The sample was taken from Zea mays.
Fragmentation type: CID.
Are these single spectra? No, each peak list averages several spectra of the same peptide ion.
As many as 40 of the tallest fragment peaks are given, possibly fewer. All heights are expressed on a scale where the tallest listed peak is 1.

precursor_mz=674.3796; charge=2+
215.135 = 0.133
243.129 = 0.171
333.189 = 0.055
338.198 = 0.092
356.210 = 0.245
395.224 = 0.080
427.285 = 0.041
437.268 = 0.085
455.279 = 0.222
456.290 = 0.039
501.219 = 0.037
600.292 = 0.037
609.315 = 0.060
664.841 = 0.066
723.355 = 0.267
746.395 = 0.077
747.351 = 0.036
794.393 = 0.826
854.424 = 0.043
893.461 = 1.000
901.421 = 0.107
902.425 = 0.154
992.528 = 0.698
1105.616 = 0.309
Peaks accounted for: a2 at 215.14; b2 at 243.13; b3-H2O at 338.20; b3 at 356.21; y3 at 395.22; a4 at 427.29; b4-H2O at 437.27; b4 at 455.28; y5 at 609.32; y6 at 723.36; y7 at 794.39; y8 at 893.46; y9 at 992.53; y10 at 1105.62
Candidate sequences:
1. EIIVVANDVTFK (99%)
Chemical formula: C62H102N14O19
Bond coverage: 7 of 11
Order not shown by the fragments: E1-I2, D8-V9, T10-K12